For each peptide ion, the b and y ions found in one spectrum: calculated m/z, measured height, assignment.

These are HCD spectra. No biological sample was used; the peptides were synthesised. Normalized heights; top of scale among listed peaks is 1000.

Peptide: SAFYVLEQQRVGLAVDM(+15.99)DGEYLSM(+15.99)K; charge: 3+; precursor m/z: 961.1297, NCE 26
(147.113, 40) = y1
(294.148, 50) = y2
(306.145, 340) = b3
(381.180, 140) = y3
(469.208, 90) = b4
(494.264, 40) = y4
(568.277, 140) = b5
(657.328, 40) = y5
(681.361, 40) = b6
(786.370, 50) = y6
(810.403, 60) = b7
(843.392, 60) = y7
(908.434, 70) = y16^2
(958.419, 50) = y8
(962.485, 1000) = b17^2
(972.464, 50) = y17^2
(1036.493, 60) = y18^2
(1101.014, 60) = y19^2
(1157.556, 110) = y20^2
(1207.091, 80) = y21^2
(1220.481, 140) = y10
(1319.549, 50) = y11
(1321.690, 40) = b11
(1378.711, 50) = b12

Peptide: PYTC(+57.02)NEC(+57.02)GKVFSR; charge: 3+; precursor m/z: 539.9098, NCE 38
(175.119, 530) = y1
(261.123, 400) = b2
(262.151, 320) = y2
(362.171, 80) = b3
(409.219, 910) = y3
(427.221, 170) = y7^2
(491.742, 70) = y8^2
(508.288, 1000) = y4
(522.202, 70) = b4
(548.764, 190) = y9^2
(628.779, 390) = y10^2
(636.245, 70) = b5
(636.383, 200) = y5
(693.404, 710) = y6
(760.835, 170) = y12^2
(853.435, 710) = y7
(982.477, 430) = y8
(1096.520, 570) = y9
(1256.551, 190) = y10
(1357.599, 40) = y11

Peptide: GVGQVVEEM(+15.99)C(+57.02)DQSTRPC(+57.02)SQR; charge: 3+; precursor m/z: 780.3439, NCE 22
(157.097, 80) = b2
(342.177, 130) = b4
(441.246, 260) = b5
(496.241, 20) = y8^2
(540.314, 120) = b6
(560.270, 60) = y9^2
(617.783, 20) = y10^2
(647.293, 30) = y5
(669.357, 60) = b7
(697.799, 70) = y11^2
(771.316, 130) = y12^2
(798.399, 30) = b8
(835.838, 210) = y13^2
(900.359, 580) = y14^2
(949.893, 1000) = y15^2
(999.427, 510) = y16^2
(1063.457, 20) = y17^2
(1091.967, 130) = y18^2
(1220.492, 20) = b11

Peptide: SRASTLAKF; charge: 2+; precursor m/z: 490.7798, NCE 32
(166.086, 60) = y1
(244.140, 10) = b2
(294.181, 180) = y2
(365.218, 30) = y3
(408.240, 10) = b8^2
(503.257, 140) = b5
(616.341, 430) = b6
(687.378, 1000) = b7
(815.473, 80) = b8

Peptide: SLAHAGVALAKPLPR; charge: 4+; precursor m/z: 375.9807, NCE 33
(175.119, 80) = y1
(201.123, 40) = b2
(241.658, 80) = y4^2
(272.172, 190) = y2
(305.705, 30) = y5^2
(341.224, 20) = y6^2
(385.256, 60) = y3
(397.766, 20) = y7^2
(409.219, 20) = b4
(410.587, 50) = y12^3
(433.285, 50) = y8^2
(434.266, 30) = y13^3
(480.257, 20) = b5
(482.309, 1000) = y4
(511.329, 30) = y10^2
(537.278, 50) = b6
(546.848, 80) = y11^2
(610.404, 110) = y5
(636.346, 40) = b7
(681.441, 170) = y6
(707.383, 50) = b8
(794.525, 50) = y7
(865.562, 40) = y8

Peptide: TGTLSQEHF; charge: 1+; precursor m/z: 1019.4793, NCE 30
(260.124, 150) = b3
(303.145, 1000) = y2
(432.188, 320) = y3
(560.246, 120) = y4
(647.278, 420) = y5
(717.341, 210) = b7
(854.400, 420) = b8

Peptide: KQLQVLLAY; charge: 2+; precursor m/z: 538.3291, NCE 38
(182.081, 1000) = y1
(249.655, 60) = b4^2
(253.118, 390) = y2
(257.161, 40) = b2
(299.190, 30) = b5^2
(355.732, 20) = b6^2
(366.202, 10) = y3
(370.245, 90) = b3
(498.303, 180) = b4
(597.372, 640) = b5
(710.456, 550) = b6
(823.540, 220) = b7
(894.577, 50) = b8

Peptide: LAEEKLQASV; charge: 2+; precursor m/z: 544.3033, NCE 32
(118.086, 300) = y1
(185.128, 1000) = b2
(205.118, 750) = y2
(276.155, 80) = y3
(314.171, 130) = b3
(404.214, 70) = y4
(406.729, 40) = b7^2
(442.248, 30) = b8^2
(443.214, 100) = b4
(485.764, 30) = b9^2
(517.298, 80) = y5
(571.309, 230) = b5
(645.393, 220) = y6
(684.393, 150) = b6
(774.436, 290) = y7
(812.451, 200) = b7
(883.488, 230) = b8
(903.478, 750) = y8
(970.520, 90) = b9
(974.515, 460) = y9

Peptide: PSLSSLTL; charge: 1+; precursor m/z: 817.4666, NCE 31
(185.092, 759) = b2
(233.150, 374) = y2
(298.176, 940) = b3
(385.208, 1000) = b4
(472.240, 518) = b5
(585.324, 470) = b6
(686.372, 361) = b7

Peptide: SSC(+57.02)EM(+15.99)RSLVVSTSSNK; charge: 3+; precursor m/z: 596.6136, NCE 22
(361.688, 177) = y7^2
(411.222, 118) = y8^2
(427.660, 118) = b7^2
(435.220, 118) = y4
(484.202, 588) = b8^2
(533.736, 824) = b9^2
(536.267, 177) = y5
(583.271, 353) = b10^2
(623.299, 765) = y6
(662.848, 118) = y12^2
(722.368, 1000) = y7
(727.369, 177) = y13^2
(807.385, 412) = y14^2
(821.436, 529) = y8
(967.397, 235) = b8
(1066.466, 235) = b9

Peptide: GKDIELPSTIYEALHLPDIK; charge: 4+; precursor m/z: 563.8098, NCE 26
(147.113, 160) = y1
(186.124, 70) = b2
(260.197, 840) = y2
(272.142, 20) = b5^2
(301.151, 70) = b3
(328.684, 80) = b6^2
(361.713, 20) = y6^2
(377.211, 100) = b7^2
(414.235, 80) = b4
(420.727, 20) = b8^2
(437.915, 40) = y11^3
(453.774, 20) = y8^2
(471.251, 90) = b9^2
(472.277, 190) = y4
(518.295, 50) = y9^2
(532.959, 890) = y14^3
(543.277, 680) = b5
(570.654, 20) = y15^3
(585.361, 90) = y5
(599.827, 550) = y10^2
(656.361, 1000) = b6
(706.893, 290) = y12^2
(722.420, 80) = y6
(732.403, 170) = y19^3
(750.409, 390) = y13^2
(798.935, 530) = y14^2
(835.504, 40) = y7
(840.446, 70) = b8
(906.541, 70) = y8
(941.494, 120) = b9
(1198.647, 60) = y10

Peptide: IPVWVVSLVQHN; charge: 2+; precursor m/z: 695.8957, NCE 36
(133.061, 20) = y1
(211.144, 740) = b2
(270.120, 1000) = y2
(310.213, 240) = b3
(398.178, 300) = y3
(496.292, 210) = b4
(497.247, 270) = y4
(595.360, 80) = b5
(610.331, 140) = y5
(639.354, 30) = y11^2
(694.429, 30) = b6
(697.363, 430) = y6
(781.461, 90) = b7
(796.431, 540) = y7
(894.545, 30) = b8
(895.500, 360) = y8
(1081.579, 480) = y9
(1180.647, 130) = y10
(1277.700, 40) = y11

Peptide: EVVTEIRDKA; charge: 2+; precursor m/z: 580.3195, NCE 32
(218.150, 40) = y2
(229.118, 400) = b2
(301.685, 10) = y5^2
(328.187, 40) = b3
(366.206, 20) = y6^2
(416.730, 170) = y7^2
(429.234, 10) = b4
(466.264, 210) = y8^2
(489.278, 90) = y4
(515.798, 40) = y9^2
(535.796, 40) = b9^2
(602.362, 300) = y5
(731.405, 310) = y6
(827.462, 20) = b7
(832.452, 1000) = y7
(931.521, 720) = y8
(942.489, 20) = b8